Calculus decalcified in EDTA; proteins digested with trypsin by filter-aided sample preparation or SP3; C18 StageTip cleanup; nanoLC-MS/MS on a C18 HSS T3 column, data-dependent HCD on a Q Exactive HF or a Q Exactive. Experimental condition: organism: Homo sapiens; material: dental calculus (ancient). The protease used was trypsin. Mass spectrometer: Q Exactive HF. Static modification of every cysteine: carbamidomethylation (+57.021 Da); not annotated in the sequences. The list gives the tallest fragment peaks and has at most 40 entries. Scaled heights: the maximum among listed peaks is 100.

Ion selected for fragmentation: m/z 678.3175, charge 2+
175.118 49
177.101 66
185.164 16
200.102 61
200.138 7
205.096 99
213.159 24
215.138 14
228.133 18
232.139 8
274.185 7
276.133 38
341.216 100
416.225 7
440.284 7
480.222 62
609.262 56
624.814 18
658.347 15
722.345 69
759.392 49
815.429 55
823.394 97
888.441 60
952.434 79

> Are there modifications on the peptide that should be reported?
Yes, this peptide has oxidation on M10.

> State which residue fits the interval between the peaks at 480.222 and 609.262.
The gap comes to 129.040. The residue that fits is glutamate (E), residue mass 129.043.

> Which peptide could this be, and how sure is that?
GFAQETLETM[Oxidation]GR
Certainty: secure, 99%
Close rivals: n/a

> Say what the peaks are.
205.096 is b2 | 823.394 is y7 | 952.434 is y8 | 722.345 is y6 | 177.101 is a2 | 480.222 is y4 | 200.102 is internal-AQ | 888.441 is y8-CH4SO | 609.262 is y5 | 759.392 is y7-CH4SO | 175.118 is y1 | 276.133 is b3 | 658.347 is y6-CH4SO | 215.138 is internal-TL | 232.139 is y2 | 416.225 is y4-CH4SO

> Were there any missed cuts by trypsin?
There are none.